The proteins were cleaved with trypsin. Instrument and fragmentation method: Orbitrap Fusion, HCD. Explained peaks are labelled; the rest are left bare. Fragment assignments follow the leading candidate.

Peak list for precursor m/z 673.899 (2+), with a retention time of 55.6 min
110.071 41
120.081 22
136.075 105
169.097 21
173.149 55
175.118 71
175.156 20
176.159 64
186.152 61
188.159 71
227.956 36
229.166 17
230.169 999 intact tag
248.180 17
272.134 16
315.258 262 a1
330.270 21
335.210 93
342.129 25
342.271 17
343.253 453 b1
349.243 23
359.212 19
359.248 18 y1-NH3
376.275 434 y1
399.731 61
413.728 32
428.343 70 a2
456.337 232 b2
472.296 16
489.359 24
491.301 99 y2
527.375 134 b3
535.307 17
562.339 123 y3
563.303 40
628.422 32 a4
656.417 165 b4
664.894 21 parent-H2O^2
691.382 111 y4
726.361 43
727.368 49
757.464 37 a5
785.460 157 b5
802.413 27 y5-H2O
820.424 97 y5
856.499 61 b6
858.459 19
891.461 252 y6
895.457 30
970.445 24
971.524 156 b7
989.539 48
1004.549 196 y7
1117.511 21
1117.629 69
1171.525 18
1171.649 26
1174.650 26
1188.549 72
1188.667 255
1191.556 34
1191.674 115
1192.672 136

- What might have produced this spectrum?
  {"[+229.1629]-LIAEEADK[+229.1629]": "confident, 99%"}

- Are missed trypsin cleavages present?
  Missed sites: 0.

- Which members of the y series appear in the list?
  y1, y2, y3, y4, y5, y6 and y7.

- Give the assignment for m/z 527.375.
  Identity of m/z 527.375: b3 - the first 3 residues (LIA), charge 1+.